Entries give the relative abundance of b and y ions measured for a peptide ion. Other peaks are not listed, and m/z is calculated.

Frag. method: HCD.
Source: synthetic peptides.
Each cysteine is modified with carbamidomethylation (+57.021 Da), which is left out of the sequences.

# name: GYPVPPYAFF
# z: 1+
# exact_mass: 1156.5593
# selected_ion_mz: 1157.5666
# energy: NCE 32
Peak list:
• 221.092 -- 20 b2
• 313.155 -- 40 y2
• 318.145 -- 110 b3
• 644.308 -- 80 y5
• 741.361 -- 999 y6
• 845.419 -- 20 b8

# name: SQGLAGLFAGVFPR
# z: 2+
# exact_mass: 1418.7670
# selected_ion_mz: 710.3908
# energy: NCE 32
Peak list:
• 175.119 -- 60 y1
• 216.098 -- 699 b2
• 272.172 -- 220 y2
• 273.119 -- 999 b3
• 386.203 -- 140 b4
• 419.240 -- 260 y3
• 457.241 -- 60 b5
• 514.262 -- 20 b6
• 518.309 -- 40 y4
• 575.330 -- 300 y5
• 627.346 -- 30 b7
• 646.367 -- 340 y6
• 793.436 -- 609 y7
• 906.520 -- 160 y8
• 963.541 -- 839 y9
• 1034.578 -- 829 y10
• 1147.662 -- 90 y11
• 1204.684 -- 450 y12

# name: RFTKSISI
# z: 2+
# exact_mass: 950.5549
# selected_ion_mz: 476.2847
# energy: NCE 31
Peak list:
• 132.102 -- 260 y1
• 219.134 -- 999 y2
• 267.163 -- 20 b4++
• 304.177 -- 40 b2
• 310.679 -- 150 b5++
• 332.218 -- 20 y3
• 367.221 -- 270 b6++
• 405.224 -- 140 b3
• 410.737 -- 260 b7++
• 533.319 -- 470 b4
• 620.352 -- 519 b5
• 733.436 -- 599 b6
• 820.468 -- 110 b7

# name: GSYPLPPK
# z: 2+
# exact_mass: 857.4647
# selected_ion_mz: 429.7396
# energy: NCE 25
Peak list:
• 145.061 -- 70 b2
• 147.113 -- 50 y1
• 244.166 -- 80 y2
• 276.181 -- 250 y5++
• 308.124 -- 30 b3
• 341.218 -- 909 y3
• 357.713 -- 400 y6++
• 405.177 -- 40 b4
• 454.302 -- 70 y4
• 518.261 -- 30 b5
• 551.355 -- 999 y5
• 714.419 -- 180 y6

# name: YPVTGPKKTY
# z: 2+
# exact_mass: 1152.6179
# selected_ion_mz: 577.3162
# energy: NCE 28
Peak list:
• 182.081 -- 70 y1
• 261.123 -- 230 b2
• 283.129 -- 160 y2
• 360.192 -- 120 b3
• 397.724 -- 30 y7++
• 411.224 -- 60 y3
• 436.255 -- 80 b8++
• 447.258 -- 100 y8++
• 461.239 -- 70 b4
• 486.779 -- 380 b9++
• 495.785 -- 999 y9++
• 518.261 -- 20 b5
• 636.372 -- 70 y5
• 693.393 -- 180 y6
• 743.409 -- 60 b7
• 794.441 -- 390 y7
• 871.504 -- 210 b8
• 893.509 -- 270 y8
• 972.551 -- 30 b9
• 990.562 -- 120 y9

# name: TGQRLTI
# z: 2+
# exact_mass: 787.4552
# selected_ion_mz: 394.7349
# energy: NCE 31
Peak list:
• 132.102 -- 380 y1
• 159.076 -- 220 b2
• 222.122 -- 40 b4++
• 233.150 -- 160 y2
• 278.664 -- 40 b5++
• 443.236 -- 380 b4
• 502.335 -- 170 y4
• 556.320 -- 260 b5
• 630.393 -- 529 y5
• 657.368 -- 270 b6
• 687.415 -- 999 y6

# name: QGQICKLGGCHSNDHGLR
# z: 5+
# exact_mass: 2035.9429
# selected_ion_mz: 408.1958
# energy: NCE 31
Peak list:
• 175.119 -- 435 y1
• 186.087 -- 294 b2
• 241.645 -- 353 y4++
• 288.203 -- 129 y2
• 299.159 -- 24 y5++
• 312.486 -- 176 y8+++
• 314.146 -- 12 b3
• 345.224 -- 999 y3
• 356.180 -- 71 y6++
• 365.830 -- 82 y9+++
• 384.837 -- 118 y10+++
• 399.696 -- 435 y7++
• 403.844 -- 540 y11+++
• 427.230 -- 24 b4
• 441.539 -- 223 y12+++
• 468.226 -- 435 y8++
• 482.283 -- 764 y4
• 484.237 -- 106 y13+++
• 537.581 -- 200 y14+++
• 548.241 -- 106 y9++
• 576.752 -- 176 y10++
• 597.310 -- 141 y5
• 605.263 -- 940 y11++
• 661.805 -- 447 y12++
• 711.353 -- 212 y6
• 725.852 -- 59 y13++
• 798.385 -- 376 y7
• 935.444 -- 82 y8

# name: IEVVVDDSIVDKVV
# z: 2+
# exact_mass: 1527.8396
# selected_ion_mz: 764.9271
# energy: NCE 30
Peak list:
• 243.134 -- 999 b2
• 342.202 -- 659 b3
• 441.271 -- 320 b4
• 460.277 -- 70 y4
• 540.339 -- 80 b5
• 655.366 -- 50 b6
• 874.488 -- 90 y8
• 989.515 -- 150 y9
• 1069.578 -- 60 b10
• 1088.583 -- 220 y10
• 1187.652 -- 110 y11
• 1286.720 -- 60 y12

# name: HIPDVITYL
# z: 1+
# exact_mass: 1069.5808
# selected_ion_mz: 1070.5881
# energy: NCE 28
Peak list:
• 251.150 -- 699 b2
• 463.230 -- 70 b4
• 562.298 -- 290 b5
• 675.382 -- 410 b6
• 776.430 -- 160 b7
• 820.445 -- 999 y7
• 939.493 -- 270 b8

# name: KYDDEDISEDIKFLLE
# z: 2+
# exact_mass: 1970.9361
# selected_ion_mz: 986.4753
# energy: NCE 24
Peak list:
• 148.060 -- 20 y1
• 261.145 -- 120 y2
• 292.166 -- 60 b2
• 407.193 -- 100 b3
• 521.297 -- 130 y4
• 522.219 -- 150 b4
• 649.392 -- 160 y5
• 651.262 -- 60 b5
• 726.330 -- 50 b12++
• 762.476 -- 180 y6
• 766.289 -- 160 b6
• 783.383 -- 30 y13++
• 799.865 -- 440 b13++
• 856.407 -- 899 b14++
• 877.503 -- 60 y7
• 879.373 -- 370 b7
• 912.949 -- 999 b15++
• 922.428 -- 60 y15++
• 966.405 -- 70 b8
• 1006.546 -- 50 y8
• 1093.578 -- 170 y9
• 1095.448 -- 100 b9
• 1206.662 -- 70 y10
• 1210.475 -- 180 b10
• 1321.689 -- 30 y11
• 1323.559 -- 190 b11
• 1450.731 -- 20 y12
• 1451.654 -- 60 b12

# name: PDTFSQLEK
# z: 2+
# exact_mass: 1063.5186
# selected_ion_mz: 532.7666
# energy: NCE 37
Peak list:
• 147.113 -- 410 y1
• 213.087 -- 999 b2
• 276.155 -- 290 y2
• 314.135 -- 390 b3
• 389.239 -- 450 y3
• 461.203 -- 80 b4
• 517.298 -- 140 y4
• 548.235 -- 50 b5
• 604.330 -- 609 y5
• 676.294 -- 90 b6
• 751.398 -- 330 y6
• 789.378 -- 30 b7
• 852.446 -- 539 y7
• 967.473 -- 649 y8

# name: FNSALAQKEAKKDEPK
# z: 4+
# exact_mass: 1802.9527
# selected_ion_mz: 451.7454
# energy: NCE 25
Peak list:
• 147.113 -- 50 y1
• 244.166 -- 360 y2
• 262.119 -- 200 b2
• 308.669 -- 20 y5++
• 349.151 -- 20 b3
• 373.208 -- 30 y3
• 408.235 -- 100 y7++
• 424.570 -- 50 y11+++
• 462.265 -- 190 y12+++
• 472.756 -- 20 y8++
• 485.944 -- 130 y13+++
• 488.235 -- 40 y4
• 514.954 -- 999 y14+++
• 520.939 -- 20 b14+++
• 533.272 -- 10 b5
• 536.803 -- 60 y9++
• 552.969 -- 599 y15+++
• 600.833 -- 70 y10++
• 616.330 -- 40 y5
• 636.351 -- 270 y11++
• 692.893 -- 230 y12++
• 728.412 -- 130 y13++
• 771.928 -- 30 y14++

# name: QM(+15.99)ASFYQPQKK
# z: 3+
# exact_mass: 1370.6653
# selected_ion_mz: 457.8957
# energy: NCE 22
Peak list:
• 147.113 -- 30 y1
• 250.663 -- 140 y4++
• 275.208 -- 30 y2
• 276.101 -- 30 b2
• 314.692 -- 20 y5++
• 396.224 -- 120 y6++
• 403.266 -- 10 y3
• 469.758 -- 200 y7++
• 500.319 -- 629 y4
• 513.274 -- 440 y8++
• 548.793 -- 999 y9++
• 581.239 -- 140 b5
• 613.287 -- 20 b10++
• 622.311 -- 70 y10++
• 628.378 -- 40 y5
• 744.302 -- 60 b6
• 791.441 -- 30 y6
• 872.361 -- 10 b7